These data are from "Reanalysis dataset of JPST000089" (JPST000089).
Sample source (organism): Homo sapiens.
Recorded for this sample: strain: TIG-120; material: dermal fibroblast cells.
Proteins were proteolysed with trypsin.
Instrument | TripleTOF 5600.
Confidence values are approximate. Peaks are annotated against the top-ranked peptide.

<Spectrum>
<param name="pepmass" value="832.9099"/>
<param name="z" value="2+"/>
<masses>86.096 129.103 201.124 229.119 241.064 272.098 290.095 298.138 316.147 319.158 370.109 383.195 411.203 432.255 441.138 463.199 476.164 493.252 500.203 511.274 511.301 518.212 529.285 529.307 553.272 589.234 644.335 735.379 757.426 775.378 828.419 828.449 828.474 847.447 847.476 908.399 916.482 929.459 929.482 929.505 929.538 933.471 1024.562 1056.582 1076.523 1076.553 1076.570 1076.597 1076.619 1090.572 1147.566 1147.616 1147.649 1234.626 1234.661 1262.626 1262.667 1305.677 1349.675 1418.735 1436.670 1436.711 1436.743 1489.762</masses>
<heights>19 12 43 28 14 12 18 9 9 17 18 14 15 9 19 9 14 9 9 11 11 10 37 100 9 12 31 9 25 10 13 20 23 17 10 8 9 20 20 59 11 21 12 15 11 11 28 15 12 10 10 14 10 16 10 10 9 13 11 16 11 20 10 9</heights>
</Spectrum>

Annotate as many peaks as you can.
m/z 319.158: y3+
m/z 529.307: y5+
m/z 644.335: y6+
m/z 828.449: y8+
m/z 929.505: y9+
m/z 1076.570: y10+
m/z 1147.616: y11+
m/z 1262.626: y12+
m/z 1349.675: y13+
m/z 1436.670: y14+
m/z 775.378: y15++
m/z 229.119: b2+
m/z 316.147: b3+
m/z 518.212: b5+
m/z 908.399: b9+
m/z 129.103: y1-H2O+
m/z 298.138: b3-H2O+
m/z 500.203: b5-H2O+
m/z 201.124: a2+
m/z 383.195: int. DPLG
m/z 86.096: Imm-L/I

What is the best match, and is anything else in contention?
DISSDAFTALDPLGDK
Match probability: 99%
Not ruled out: none close

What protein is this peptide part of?
Disabled homolog 2 (DAB2, P98082), residues 631 to 646.

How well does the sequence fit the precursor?
Theory gives m/z 832.9043; the error is then +6.7 ppm.

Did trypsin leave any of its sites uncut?
Count: 0.